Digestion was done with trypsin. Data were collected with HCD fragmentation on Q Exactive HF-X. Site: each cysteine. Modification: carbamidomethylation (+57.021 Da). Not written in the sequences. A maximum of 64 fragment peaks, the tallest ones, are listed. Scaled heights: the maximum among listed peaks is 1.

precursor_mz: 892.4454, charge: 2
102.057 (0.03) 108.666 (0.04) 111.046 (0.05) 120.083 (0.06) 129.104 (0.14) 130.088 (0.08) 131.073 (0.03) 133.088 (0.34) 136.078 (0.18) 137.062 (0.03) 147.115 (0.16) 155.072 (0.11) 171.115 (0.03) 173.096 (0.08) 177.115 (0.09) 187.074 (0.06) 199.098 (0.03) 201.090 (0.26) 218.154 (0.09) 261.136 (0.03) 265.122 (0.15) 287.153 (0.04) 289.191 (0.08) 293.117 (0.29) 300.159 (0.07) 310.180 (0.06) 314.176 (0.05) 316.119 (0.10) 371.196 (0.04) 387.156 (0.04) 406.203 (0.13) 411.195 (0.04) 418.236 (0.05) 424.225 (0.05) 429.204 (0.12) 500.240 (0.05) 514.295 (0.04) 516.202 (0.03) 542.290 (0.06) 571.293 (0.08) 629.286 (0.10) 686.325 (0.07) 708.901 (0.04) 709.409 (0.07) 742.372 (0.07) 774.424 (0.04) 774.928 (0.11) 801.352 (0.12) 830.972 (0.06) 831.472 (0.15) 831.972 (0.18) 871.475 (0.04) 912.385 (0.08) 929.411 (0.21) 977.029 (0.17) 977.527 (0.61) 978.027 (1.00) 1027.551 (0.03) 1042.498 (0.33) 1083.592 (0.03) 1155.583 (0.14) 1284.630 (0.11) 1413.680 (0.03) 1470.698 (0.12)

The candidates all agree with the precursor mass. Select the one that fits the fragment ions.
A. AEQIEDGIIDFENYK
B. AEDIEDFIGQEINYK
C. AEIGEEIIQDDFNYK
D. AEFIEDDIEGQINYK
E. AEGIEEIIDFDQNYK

The answer is C.

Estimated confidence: high, 90%
Fragment matches:
y1+ +K: 147.115
y2+ +Y: 310.180
y3+ +N: 424.225
y4+ +F: 571.293
y5+ +D: 686.325
y6+ +D: 801.352
y7+ +Q: 929.411
y8+ +I: 1042.498
y9+ +I: 1155.583
y10+ +E: 1284.630
y11+ +E: 1413.680
y12+ +G: 1470.698
b2+ +AE: 201.090
b3+ +I: 314.176
b4+ +G: 371.196
b5+ +E: 500.240
b6+ +E: 629.286
b7+ +I: 742.372
y1-H2O+: 129.104
y1-NH3+: 130.088
y7-NH3+: 912.385
a2+: 173.096
int EIG: 300.159
int GEE: 316.119
int EIGE: 429.204
immonium E: 102.057
immonium F: 120.083
immonium Y: 136.078